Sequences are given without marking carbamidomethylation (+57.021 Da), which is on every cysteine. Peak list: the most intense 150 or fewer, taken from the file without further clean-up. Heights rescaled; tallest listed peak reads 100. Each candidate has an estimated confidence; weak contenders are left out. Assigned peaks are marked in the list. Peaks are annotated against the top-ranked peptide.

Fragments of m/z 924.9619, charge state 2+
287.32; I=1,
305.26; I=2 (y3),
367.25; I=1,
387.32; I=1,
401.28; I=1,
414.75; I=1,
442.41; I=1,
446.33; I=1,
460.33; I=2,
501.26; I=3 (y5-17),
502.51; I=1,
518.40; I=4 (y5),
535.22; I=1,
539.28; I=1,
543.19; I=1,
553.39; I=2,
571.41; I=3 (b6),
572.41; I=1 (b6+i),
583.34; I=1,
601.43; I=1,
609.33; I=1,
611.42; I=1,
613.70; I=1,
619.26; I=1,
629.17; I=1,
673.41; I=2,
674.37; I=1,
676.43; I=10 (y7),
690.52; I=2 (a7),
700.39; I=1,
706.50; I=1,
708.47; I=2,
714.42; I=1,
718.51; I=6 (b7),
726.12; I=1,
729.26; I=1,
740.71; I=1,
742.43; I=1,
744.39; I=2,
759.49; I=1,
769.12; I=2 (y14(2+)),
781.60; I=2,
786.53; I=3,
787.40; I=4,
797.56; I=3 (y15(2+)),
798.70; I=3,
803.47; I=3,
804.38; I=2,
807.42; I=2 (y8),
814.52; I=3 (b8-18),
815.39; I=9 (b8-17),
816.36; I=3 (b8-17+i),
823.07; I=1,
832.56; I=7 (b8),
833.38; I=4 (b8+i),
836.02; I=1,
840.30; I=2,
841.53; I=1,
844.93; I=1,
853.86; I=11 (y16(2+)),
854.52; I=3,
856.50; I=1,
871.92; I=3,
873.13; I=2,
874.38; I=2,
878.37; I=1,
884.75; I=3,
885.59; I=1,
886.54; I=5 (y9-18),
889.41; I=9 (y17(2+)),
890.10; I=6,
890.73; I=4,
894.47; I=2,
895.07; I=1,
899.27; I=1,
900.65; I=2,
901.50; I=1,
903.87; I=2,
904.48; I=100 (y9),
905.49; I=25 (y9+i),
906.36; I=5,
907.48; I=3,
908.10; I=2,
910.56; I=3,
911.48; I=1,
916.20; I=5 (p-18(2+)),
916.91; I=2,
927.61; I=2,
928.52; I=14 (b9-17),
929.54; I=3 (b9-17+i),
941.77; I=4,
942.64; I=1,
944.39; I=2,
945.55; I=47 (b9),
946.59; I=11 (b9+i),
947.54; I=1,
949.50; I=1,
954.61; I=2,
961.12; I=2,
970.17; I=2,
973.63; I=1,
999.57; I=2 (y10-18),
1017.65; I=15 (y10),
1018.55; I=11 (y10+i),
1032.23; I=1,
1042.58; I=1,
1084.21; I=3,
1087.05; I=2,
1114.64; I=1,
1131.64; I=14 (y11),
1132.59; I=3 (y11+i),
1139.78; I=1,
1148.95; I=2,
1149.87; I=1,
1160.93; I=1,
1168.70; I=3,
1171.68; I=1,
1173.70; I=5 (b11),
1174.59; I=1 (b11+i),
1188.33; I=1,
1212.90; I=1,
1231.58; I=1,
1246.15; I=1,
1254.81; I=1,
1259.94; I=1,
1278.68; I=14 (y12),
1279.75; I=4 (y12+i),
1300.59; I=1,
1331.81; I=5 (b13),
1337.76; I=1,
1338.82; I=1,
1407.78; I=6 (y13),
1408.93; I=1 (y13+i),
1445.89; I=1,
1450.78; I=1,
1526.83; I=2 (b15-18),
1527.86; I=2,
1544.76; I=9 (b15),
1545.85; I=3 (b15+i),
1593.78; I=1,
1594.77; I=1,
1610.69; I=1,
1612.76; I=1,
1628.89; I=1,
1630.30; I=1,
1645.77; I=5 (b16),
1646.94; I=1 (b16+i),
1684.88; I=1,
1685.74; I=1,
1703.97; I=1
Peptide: AALGEEFNLPMGTNVTGK
Match confidence: 0.99
Precursor error: +0.3 ppm
Matched intensity: 70%
Bond coverage: 14 of 17

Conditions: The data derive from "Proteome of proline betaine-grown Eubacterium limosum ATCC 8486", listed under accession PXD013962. Sampled organism(s): Eubacterium limosum. Protease for the digest: trypsin. Spectra were acquired on Orbitrap Fusion. Fragment m/z values are accurate only to about 0.5.